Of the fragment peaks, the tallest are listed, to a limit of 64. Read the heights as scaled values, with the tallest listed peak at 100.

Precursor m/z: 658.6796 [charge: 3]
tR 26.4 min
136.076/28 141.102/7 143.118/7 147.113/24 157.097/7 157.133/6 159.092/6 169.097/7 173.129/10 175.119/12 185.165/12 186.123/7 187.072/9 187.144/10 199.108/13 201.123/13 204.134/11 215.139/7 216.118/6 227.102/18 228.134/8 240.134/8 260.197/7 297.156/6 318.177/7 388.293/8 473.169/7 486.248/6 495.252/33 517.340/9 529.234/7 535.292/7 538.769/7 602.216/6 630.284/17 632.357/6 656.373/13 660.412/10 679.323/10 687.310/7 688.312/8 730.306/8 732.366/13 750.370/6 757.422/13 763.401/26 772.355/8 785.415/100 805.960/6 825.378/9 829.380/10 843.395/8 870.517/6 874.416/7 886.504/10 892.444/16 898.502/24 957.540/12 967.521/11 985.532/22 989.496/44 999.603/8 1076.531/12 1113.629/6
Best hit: TIREVGEISPEMDEKLK, probability 0.99
Theoretical neutral mass: 1973.0139 Da
Intensity explained: 63%
Bonds covered: 13 of 16
Source protein: ATP synthase subunit alpha (EmuJ_000720500, A0A068Y4E4)
Location: 518-534
Taxon: Echinococcus multilocularis
Observed mass: 1973.017 Da
Fragment assignments:
785.415  b7
989.496  y8
495.252  y8(2+)
763.401  y6
898.502  b8
147.113  y1
985.532  b9
227.102  int PE
892.444  y7
757.422  a7
201.123  int IS
199.108  int PE-28
656.373  b6
957.540  a9
1076.531  y9
967.521  b9-18
187.144  a2
173.129  int IS-28
517.340  y4
187.072  int GE
388.293  y3
730.306  int PEMDEK
186.123  b3(2+)
538.769  y9(2+)
260.197  y2
157.097  int VG
215.139  b2
473.169  int PEMD
632.357  y5
602.216  int PEMDE
486.248  y8-18(2+)

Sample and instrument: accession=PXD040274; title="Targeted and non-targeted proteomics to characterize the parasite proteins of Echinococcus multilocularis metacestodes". The sample was sourced from Echinococcus multilocularis. Digestion enzyme: trypsin. Fragmentation used: HCD.